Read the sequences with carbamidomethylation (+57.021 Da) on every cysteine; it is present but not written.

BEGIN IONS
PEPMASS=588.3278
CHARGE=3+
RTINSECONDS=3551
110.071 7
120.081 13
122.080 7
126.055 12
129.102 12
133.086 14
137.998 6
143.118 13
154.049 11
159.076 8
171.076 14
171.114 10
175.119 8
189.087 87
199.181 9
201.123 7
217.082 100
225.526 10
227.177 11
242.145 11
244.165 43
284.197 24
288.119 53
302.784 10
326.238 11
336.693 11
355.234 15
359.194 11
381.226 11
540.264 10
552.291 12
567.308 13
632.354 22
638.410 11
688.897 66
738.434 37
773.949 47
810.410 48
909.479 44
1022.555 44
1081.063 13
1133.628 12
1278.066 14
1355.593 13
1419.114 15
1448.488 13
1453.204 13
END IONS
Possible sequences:
  SEAVLLQLVADKDHPK (confidence 0.99)
Modified residues: none
Formula: C78H131N21O25
Theoretical neutral mass: 1761.9625 Da
Bond coverage: 9 of 15
Taxon: Homo sapiens
Observed mass: 1761.962 Da
Stretches of unproven order: S1-E2, L6-Q7, A10-D13, P15-K16
Peak identities: {"b2": 217.082, "a2": 189.087, "y12^2": 688.897, "b3": 288.119, "y7": 810.410, "y14^2": 773.949, "y8": 909.479, "y9": 1022.555, "y2": 244.165, "y13^2": 738.434, "int(AVL)": 284.197, "y11^2": 632.354, "int(LLQ)": 355.234, "int(AV-28)": 143.118, "y1-18": 129.102, "int(LL)": 227.177, "y3": 381.226, "int(AV)": 171.114, "int(LL-28)": 199.181, "H immonium": 110.071}

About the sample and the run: Derived from Homo sapiens. Fragmentation was carried out by HCD.